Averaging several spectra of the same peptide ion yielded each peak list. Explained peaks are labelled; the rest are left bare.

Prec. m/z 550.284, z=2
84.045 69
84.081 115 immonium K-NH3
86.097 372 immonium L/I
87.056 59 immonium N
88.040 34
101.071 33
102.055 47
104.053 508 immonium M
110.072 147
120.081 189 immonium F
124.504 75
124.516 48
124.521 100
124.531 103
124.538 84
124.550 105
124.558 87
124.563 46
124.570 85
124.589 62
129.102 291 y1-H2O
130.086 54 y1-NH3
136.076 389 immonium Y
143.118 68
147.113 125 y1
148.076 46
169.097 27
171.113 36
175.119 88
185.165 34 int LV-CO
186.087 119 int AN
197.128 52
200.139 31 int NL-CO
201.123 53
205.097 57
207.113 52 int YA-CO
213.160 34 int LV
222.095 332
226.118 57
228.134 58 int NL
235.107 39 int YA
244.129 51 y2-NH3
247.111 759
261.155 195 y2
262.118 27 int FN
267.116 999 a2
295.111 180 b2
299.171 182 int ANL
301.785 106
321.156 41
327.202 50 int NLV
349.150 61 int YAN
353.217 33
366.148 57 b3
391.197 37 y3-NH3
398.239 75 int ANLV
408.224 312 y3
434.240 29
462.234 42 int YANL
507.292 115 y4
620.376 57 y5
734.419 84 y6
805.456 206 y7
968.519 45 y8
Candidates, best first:
* MYANLVFNK [0.99]
PTMs: none | From protein: Tryptophan synthase alpha chain (trpA, P0A877) | Location: 101-109 | Stretches of unproven order: none

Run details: Sample: Escherichia coli. The data were collected using HCD fragmentation.